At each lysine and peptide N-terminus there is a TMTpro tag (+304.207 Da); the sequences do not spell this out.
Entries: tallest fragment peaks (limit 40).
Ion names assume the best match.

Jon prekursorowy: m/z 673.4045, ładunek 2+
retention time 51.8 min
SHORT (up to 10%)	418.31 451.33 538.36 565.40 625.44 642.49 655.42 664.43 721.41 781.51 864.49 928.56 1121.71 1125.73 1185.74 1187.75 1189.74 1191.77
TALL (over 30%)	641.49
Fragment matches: 625.44 [y(3)]; 664.43 [p-H2O²⁺]; 418.31 [b(1)]; 928.56 [y(6)]; 721.41 [b(4)]; 781.51 [y(5)]; 451.33 [y(1)]; 538.36 [y(2)]; 565.40 [b(2)]
Top candidate: LM[+15.9949]GVSSK (probable)
Molecular formula: C46[13C]14H106N10[15N]4O17S
Monoisotopic mass: 1344.7932 Da
Error: +0.9 ppm
Share of listed intensity explained: 14%
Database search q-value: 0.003
From protein: Protein still life, isoform SIF type 1 (sif, P91621)
Taxon: Drosophila melanogaster
Observed mass: 1344.794 Da
Residues the ladder does not order: G3-V4

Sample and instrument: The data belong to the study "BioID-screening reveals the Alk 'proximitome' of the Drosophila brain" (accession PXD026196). Taxonomy: Drosophila melanogaster. Peptides were generated by digestion with trypsin. The instrument in this experiment was Orbitrap Fusion Lumos; ions were fragmented by CID. Fragment tolerance: 0.5 m/z.